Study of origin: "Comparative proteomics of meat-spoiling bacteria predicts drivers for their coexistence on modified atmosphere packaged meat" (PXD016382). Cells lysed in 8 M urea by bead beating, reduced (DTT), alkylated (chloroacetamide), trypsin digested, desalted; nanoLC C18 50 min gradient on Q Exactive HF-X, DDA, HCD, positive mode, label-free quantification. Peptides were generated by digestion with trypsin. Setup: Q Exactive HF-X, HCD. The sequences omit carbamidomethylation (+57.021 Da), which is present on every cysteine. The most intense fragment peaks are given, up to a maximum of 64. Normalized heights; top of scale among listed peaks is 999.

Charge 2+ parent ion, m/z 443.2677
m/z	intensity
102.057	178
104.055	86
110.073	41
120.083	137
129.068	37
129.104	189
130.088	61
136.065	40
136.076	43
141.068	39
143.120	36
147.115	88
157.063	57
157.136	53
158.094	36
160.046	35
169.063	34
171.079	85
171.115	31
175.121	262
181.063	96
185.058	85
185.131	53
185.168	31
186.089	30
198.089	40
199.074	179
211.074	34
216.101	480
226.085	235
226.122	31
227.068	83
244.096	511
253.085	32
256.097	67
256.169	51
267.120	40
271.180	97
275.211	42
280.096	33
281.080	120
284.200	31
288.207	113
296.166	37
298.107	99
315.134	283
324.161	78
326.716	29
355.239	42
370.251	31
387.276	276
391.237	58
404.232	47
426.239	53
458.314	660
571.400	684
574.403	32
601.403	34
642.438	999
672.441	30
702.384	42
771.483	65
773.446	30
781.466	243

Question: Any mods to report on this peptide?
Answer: None to report.

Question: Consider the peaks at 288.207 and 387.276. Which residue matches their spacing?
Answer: The gap is 99.069, which matches valine (V), residue mass 99.068.

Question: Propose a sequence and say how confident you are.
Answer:
* NEALAVIR (prob. 99%)

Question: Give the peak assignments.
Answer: [(102.057, "immonium E"), (143.120, "internal-AV-CO"), (157.136, "internal-AL-CO"), (158.094, "y1-NH3"), (171.115, "internal-AV"), (175.121, "y1"), (185.131, "internal-AL"), (216.101, "a2"), (226.085, "b2-H2O"), (227.068, "b2-NH3"), (244.096, "b2"), (256.169, "internal-ALA"), (271.180, "y2-NH3"), (284.200, "internal-LAV"), (288.207, "y2"), (298.107, "b3-NH3"), (315.134, "b3"), (355.239, "internal-ALAV"), (370.251, "y3-NH3"), (387.276, "y3"), (458.314, "y4"), (571.400, "y5"), (642.438, "y6"), (771.483, "y7")]

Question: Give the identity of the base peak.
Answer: m/z 642.438 = y6; the last 6 residues (ALAVIR), charge 1+.

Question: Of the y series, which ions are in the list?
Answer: y1, y2, y3, y4, y5, y6 and y7.